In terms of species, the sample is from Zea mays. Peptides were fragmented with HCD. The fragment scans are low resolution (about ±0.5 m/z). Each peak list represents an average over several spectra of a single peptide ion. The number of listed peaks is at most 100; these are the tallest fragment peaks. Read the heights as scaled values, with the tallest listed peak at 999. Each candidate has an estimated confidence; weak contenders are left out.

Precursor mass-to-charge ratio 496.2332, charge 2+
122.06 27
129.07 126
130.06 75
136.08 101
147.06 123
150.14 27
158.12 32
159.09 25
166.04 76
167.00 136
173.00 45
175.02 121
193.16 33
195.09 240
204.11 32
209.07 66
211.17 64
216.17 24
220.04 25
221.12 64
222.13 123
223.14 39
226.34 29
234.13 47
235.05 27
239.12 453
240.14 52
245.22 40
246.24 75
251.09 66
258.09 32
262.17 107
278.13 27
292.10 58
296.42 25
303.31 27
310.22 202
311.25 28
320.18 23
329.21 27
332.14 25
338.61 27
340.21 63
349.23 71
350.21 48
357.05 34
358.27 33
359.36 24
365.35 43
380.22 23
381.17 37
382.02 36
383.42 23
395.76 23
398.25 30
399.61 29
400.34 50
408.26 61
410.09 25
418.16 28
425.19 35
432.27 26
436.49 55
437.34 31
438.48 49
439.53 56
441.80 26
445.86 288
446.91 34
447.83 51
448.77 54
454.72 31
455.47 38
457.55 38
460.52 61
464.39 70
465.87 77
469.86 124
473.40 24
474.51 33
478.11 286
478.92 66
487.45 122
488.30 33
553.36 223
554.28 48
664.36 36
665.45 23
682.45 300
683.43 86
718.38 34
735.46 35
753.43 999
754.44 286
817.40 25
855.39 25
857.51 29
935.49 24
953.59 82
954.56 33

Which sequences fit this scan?
  THAEGAYSR | 99%

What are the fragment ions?
175.02 → y1
262.17 → y2
425.19 → y3
553.36 → y5
682.45 → y6
753.43 → y7
445.86 → y8++
239.12 → b2
310.22 → b3
817.40 → b8
158.12 → y1-NH3
245.22 → y2-NH3
408.26 → y3-NH3
664.36 → y6-H2O
221.12 → b2-H2O
222.13 → b2-NH3
211.17 → a2
487.45 → parent-H2O++
136.08 → imm Y
554.28 → y5 isotope
683.43 → y6 isotope
754.44 → y7 isotope

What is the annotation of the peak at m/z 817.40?
Assignment for m/z 817.40: b8, i.e. the first 8 residues (THAEGAYS), charge 1+.